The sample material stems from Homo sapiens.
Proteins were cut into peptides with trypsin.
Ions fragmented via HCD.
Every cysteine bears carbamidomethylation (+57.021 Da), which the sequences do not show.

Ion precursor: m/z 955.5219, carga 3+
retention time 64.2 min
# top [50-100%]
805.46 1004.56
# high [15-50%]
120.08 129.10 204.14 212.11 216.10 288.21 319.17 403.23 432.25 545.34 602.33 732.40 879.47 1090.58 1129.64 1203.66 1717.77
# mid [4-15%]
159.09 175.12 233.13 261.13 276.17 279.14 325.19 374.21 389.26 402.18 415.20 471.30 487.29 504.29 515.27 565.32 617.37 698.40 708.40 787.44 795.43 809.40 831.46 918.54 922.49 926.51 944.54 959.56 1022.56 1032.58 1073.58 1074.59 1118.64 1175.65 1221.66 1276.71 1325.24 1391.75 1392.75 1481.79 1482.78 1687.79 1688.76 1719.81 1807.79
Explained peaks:
  204.14 y2 +GK
  319.17 y3 +D
  432.25 y4 +L
  545.34 y5 +L
  708.40 y6 +Y
  805.46 y7 +P
  403.23 y7^2+
  918.54 y8 +L
  1032.58 y9 +N
  1129.64 y10 +P
  565.32 y10^2+
  1276.71 y11 +F
  1004.56 y17^2+
  1175.65 y20^2+ +DVK
  1325.24 y22^2+ +WL
  926.51 y23^3+ +Q
  216.10 b2 +SQ
  402.18 b3 +W
  515.27 b4 +L
  129.10 y1-18
  787.44 y7-18
  212.11 int PN
  233.13 int PY-28
  261.13 int PY
  276.17 int KF
  325.19 int PNL
  374.21 int LPY
  389.26 int FKL
  415.20 int WLD
  504.29 int FKLD
  602.33 int PYLLD
  698.40 int PNLPYL
  120.08 F immonium
  159.09 W immonium
Likeliest peptide: SQWLDVKFKLDLDFPNLPYLLDGK
Certainty: 0.99
Mods: none; Molecular formula: C137H206N30O37; Calculated mass: 2863.5160 Da; Mass error: +9.7 ppm; Protein: Glutathione S-transferase Mu 3 (GSTM3, P21266); Location: 48-71; Measured neutral mass: 2863.544 Da; Order not fixed by the main ion series: D5-K7, F8-D13, G23-K24